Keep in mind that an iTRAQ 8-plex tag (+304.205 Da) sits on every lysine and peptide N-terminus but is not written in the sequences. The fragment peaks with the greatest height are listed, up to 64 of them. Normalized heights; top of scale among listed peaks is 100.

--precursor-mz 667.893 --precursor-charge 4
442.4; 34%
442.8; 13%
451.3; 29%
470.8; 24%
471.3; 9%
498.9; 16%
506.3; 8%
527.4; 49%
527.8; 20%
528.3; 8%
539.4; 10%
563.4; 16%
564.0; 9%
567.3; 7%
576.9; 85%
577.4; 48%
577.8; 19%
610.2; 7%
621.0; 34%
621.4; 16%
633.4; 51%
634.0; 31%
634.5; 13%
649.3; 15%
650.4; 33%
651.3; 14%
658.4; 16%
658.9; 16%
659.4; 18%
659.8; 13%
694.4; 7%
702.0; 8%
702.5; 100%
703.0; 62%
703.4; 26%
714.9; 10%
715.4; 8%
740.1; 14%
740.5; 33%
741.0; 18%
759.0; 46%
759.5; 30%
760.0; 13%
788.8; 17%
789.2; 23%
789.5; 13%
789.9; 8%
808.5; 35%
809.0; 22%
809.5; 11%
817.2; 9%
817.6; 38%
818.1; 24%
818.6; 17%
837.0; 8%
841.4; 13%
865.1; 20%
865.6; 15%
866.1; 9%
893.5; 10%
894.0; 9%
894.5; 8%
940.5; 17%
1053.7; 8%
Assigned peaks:
  442.4 y2^2
  451.3 y1
  527.4 b8^2
  576.9 b9^2
  610.2 y10^3
  621.0 y5^2
  633.4 b10^2
  694.4 b5
  759.0 y7^2
  808.5 y8^2
  837.0 b13^2
  841.4 b6
  865.1 y9^2
  893.5 b14^2
  940.5 b7
  1053.7 b8
Suggested sequence: GM(ox)GGAFVLVLYDEIKK, probability 0.99
Mods: oxidation on M2 | Monoisotopic mass: 2667.5438 Da | Explained intensity: 33%

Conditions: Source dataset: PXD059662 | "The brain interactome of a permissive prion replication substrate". Species of origin: Mus musculus. Recorded for this sample: material: brain; treatment: in vivo formaldehyde crosslinking (transcardiac perfusion); extract: anti-PrP immunoprecipitation eluate (HuM-D18 Fab), tryptic peptides. The protease here was trypsin. Instrument: Orbitrap Fusion, CID. Fragments were measured at unit resolution, so match them within 0.5 m/z.